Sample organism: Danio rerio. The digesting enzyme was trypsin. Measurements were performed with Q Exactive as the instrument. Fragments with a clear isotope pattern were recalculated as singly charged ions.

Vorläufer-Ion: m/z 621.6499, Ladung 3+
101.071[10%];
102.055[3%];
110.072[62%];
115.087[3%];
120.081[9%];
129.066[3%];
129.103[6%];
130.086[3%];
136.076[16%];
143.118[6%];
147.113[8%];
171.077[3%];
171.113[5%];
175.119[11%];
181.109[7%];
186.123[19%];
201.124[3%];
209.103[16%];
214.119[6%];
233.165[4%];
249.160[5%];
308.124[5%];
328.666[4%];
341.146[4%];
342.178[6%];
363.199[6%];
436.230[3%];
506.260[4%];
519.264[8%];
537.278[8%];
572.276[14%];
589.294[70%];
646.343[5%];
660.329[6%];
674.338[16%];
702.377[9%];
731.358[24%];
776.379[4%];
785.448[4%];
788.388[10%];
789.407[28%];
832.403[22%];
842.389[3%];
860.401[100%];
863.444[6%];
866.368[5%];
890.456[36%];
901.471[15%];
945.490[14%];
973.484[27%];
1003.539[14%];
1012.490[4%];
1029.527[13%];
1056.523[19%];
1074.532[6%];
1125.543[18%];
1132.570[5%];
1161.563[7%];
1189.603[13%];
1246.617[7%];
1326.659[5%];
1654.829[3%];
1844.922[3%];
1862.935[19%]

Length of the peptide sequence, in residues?
It contains 17 residues.

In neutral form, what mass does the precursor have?
Mass (neutral) 1861.928 Da, computed as (m/z − 1.00728) × 3.

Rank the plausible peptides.
HANLTHGEITSLPESTR
Posterior probability: 0.99

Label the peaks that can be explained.
b8 (860.40), y5 (589.29), H immonium (110.07), y8 (890.46), y7 (789.41), b9 (973.48), b7 (731.36), a8 (832.40), p (1862.94), b10-H2O (1056.52), b2 (209.10), b6 (674.34), y9 (1003.54), a9 (945.49), y11 (1189.60), y1 (175.12), y6 (702.38), b5-H2O (519.26), b5 (537.28), b11 (1161.56), a2 (181.11), b10 (1074.53), y16²⁺ (863.44), y3 (363.20), a6 (646.34), y12 (1326.66), b6-H2O²⁺ (328.67), int. SL (201.12), E immonium (102.06), y15 (1654.83), b8-H2O (842.39), b4 (436.23)